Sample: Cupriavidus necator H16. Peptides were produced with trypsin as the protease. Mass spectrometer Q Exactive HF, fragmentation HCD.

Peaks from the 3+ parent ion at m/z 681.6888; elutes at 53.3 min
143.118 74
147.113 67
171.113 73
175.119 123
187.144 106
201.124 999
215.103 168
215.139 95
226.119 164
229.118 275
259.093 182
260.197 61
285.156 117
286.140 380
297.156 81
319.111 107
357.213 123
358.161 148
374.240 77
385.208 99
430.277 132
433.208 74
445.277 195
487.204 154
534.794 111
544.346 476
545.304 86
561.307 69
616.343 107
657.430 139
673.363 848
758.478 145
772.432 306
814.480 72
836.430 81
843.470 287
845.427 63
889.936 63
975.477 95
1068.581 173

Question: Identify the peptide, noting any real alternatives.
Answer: VDAVFTINDPQAVGADLAAR
Estimated probability: 99%

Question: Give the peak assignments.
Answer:
| m/z | ion |
|---|---|
| 143.12 | int(AV-CO) |
| 171.11 | int(AV) |
| 175.12 | y1 |
| 187.14 | int(TI-CO) |
| 201.12 | int(DL-CO) |
| 215.10 | b2 |
| 215.14 | int(TI) |
| 226.12 | int(PQ) |
| 229.12 | int(DL) |
| 286.14 | b3 |
| 297.16 | int(PQA) |
| 357.21 | a4 |
| 385.21 | b4 |
| 430.28 | y4 |
| 433.21 | int(DAVF) |
| 534.79 | y11++ |
| 545.30 | y5 |
| 616.34 | y6 |
| 673.36 | y7 |
| 772.43 | y8 |
| 843.47 | y9 |
| 975.48 | b9 |
| 1068.58 | y11 |

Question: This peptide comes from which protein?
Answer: ABC transporter (frcB, Q0K137), residues 226 to 245.

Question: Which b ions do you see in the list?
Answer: b2, b3, b4 and b9.

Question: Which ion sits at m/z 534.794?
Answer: m/z 534.794 is assigned as y11++, that is, the last 11 residues (PQAVGADLAAR), charge 2+.

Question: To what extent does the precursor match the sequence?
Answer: With a calculated m/z of 681.6884, the error comes to +0.6 ppm.